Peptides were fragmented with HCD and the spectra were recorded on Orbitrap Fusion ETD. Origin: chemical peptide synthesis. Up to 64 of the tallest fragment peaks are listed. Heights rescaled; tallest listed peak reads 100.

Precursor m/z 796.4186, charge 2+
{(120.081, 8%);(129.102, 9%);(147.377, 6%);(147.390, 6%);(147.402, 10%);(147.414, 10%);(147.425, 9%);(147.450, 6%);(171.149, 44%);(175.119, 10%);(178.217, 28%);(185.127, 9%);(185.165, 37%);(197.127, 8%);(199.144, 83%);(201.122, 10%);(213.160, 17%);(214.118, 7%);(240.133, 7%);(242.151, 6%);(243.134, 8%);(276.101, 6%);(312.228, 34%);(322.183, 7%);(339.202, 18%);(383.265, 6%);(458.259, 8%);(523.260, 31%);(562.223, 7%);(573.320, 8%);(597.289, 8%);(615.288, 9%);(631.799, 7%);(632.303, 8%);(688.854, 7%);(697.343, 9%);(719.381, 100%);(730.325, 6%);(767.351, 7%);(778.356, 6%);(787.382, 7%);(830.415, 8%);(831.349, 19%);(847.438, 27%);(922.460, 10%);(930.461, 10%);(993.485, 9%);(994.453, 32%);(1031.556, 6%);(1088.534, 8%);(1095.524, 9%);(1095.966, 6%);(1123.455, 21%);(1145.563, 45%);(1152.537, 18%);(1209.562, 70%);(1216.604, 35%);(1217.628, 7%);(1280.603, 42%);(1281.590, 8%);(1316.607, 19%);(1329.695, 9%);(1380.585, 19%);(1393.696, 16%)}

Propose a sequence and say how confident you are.
1) VVIAGGTM[Oxidation]QPVSNFR [confident, 99%]

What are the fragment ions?
imm F 120.08
a2 171.15
y1 175.12
internal IA 185.13
internal VI-CO 185.17
internal PV 197.13
b2 199.14
internal VI 213.16
internal IAG 242.15
internal M[Oxidation]Q 276.10
b3 312.23
y2 322.18
b4 383.27
y4 523.26
y12-H2O++ 631.80
y12-H2O++ iso1 632.30
y13++ 697.34
y6 719.38
y7-NH3 830.42
y7 847.44
y10-CH4SO 1088.53
y9 1095.52
y11-CH4SO 1145.56
y10 1152.54
y11 1209.56
y12-CH4SO 1216.60
y12 1280.60
y12 iso1 1281.59
y13-CH4SO 1329.70
y13 1393.70

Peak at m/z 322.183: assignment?
That peak, m/z 322.183, is y2: the last 2 residues (FR), charge 1+.

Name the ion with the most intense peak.
m/z 719.381 = y6; the last 6 residues (PVSNFR), charge 1+.

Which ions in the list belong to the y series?
y1, y2, y4, y6, y7, y9, y10, y11, y12 and y13.